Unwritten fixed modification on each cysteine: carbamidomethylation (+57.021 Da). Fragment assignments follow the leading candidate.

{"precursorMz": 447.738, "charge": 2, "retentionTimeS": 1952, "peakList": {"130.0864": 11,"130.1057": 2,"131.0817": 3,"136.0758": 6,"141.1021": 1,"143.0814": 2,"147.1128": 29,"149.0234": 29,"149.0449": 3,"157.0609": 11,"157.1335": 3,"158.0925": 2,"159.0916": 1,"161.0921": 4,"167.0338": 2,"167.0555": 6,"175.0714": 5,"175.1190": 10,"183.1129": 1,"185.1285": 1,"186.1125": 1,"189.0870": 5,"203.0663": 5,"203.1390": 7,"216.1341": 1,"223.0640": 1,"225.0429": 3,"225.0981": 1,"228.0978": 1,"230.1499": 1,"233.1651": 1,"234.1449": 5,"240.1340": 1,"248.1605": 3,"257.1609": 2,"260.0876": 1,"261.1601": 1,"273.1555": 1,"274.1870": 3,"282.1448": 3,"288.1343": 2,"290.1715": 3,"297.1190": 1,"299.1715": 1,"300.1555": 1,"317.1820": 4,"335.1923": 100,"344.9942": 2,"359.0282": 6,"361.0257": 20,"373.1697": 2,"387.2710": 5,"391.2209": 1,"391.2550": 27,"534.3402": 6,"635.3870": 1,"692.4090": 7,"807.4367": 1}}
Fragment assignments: 175.1190 is y1+ +R; 274.1870 is y2+ +V; 387.2710 is y3+ +L; 534.3402 is y4+ +F; 635.3870 is y5+ +T; 692.4090 is y6+ +G; 807.4367 is y7+ +D; 203.0663 is b2+ +SD; 260.0876 is b3+ +G; 158.0925 is y1-NH3+; 257.1609 is y2-NH3+; 175.0714 is a2+
Peptide call: SDGTFLVR
Conf.: fairly high, 90%
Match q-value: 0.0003; Source protein: Proto-oncogene vav (VAV1, F6VK33); Order not fixed by the main ion series: none

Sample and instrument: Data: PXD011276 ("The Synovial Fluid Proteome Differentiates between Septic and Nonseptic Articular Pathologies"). Sample origin: Equus caballus. Sample details: material: synovial fluid; health: healthy; collection: post mortem, abattoir; extract: ProteoMiner low-abundance protein enrichment, on-bead tryptic digest. Peptides were generated by digestion with trypsin. What were the spectra measured on? Q Exactive.